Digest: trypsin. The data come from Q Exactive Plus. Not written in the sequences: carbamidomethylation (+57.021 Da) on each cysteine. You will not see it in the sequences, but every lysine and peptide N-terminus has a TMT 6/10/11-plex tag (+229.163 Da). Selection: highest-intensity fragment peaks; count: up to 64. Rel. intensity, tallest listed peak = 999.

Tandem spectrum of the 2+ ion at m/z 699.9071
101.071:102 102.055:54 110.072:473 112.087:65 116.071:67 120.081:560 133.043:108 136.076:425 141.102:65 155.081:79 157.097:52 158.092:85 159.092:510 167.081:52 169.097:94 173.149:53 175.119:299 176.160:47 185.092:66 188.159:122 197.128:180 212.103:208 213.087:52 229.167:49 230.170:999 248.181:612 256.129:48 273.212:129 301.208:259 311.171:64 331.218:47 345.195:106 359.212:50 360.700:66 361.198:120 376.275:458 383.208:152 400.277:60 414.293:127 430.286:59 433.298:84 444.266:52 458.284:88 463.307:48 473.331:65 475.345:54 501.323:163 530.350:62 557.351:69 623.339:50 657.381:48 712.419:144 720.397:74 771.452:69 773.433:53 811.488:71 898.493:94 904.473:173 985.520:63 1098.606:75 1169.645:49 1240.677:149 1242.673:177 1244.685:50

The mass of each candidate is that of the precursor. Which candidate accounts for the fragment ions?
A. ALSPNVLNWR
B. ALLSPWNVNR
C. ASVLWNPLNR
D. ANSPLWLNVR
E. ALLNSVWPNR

Candidate A: ALSPNVLNWR. Count the b and y ions that match: 10 for A, 5 for B, 3 for C, 6 for D and 5 for E.

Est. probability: 99%
Peak identities:
y1: 175.119
y2: 361.198
y7: 898.493
y8: 985.520
y9: 1098.606
b1: 301.208
b2: 414.293
b3: 501.323
b5: 712.419
b6: 811.488
y1-NH3: 158.092
a1: 273.212
a3: 473.331
int. PNV: 311.171
imm. R-NH3: 112.087
imm. W: 159.092
intact tag: 230.170